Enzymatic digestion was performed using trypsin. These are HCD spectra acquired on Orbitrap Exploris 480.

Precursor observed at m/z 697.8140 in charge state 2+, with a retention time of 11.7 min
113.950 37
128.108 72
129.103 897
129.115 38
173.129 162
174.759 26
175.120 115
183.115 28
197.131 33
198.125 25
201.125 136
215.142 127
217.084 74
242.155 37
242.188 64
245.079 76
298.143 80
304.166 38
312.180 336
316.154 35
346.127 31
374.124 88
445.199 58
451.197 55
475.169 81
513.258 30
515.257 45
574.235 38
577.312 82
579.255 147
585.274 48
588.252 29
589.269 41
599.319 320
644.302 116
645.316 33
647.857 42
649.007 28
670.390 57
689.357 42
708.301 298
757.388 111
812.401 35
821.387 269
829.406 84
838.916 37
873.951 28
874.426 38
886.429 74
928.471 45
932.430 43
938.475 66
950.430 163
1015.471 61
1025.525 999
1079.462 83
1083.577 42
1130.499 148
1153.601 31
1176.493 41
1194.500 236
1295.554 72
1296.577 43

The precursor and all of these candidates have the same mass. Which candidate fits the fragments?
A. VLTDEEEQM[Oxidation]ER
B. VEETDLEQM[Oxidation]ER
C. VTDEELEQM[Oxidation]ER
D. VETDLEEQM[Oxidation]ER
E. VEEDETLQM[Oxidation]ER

Candidate C.

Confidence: 0.99
Peaks accounted for: imm R = 129.115, a2 = 173.129, y1 = 175.120, b2-H2O = 183.115, b2 = 201.125, b3-H2O = 298.143, y2 = 304.166, b3 = 316.154, int(TDE) = 346.127, int(DEE) = 374.124, b4 = 445.199, y3 = 451.197, int(TDEE) = 475.169, y4-CH4SO = 515.257, b5 = 574.235, y4 = 579.255, y5-CH4SO = 644.302, y5 = 708.301, y6-CH4SO = 757.388, y6 = 821.387, y7-CH4SO = 886.429, y7-H2O = 932.430, y7 = 950.430, y8-CH4SO = 1015.471, y8 = 1079.462, y9-CH4SO = 1130.499, y9-H2O = 1176.493, y9 = 1194.500, y10 = 1295.554
Looks chimeric with: AGIKPVMITGDHR [z=2] - y2 = 312.180, y5 = 585.274, y7 = 829.406, y8 = 928.471, y9 = 1025.525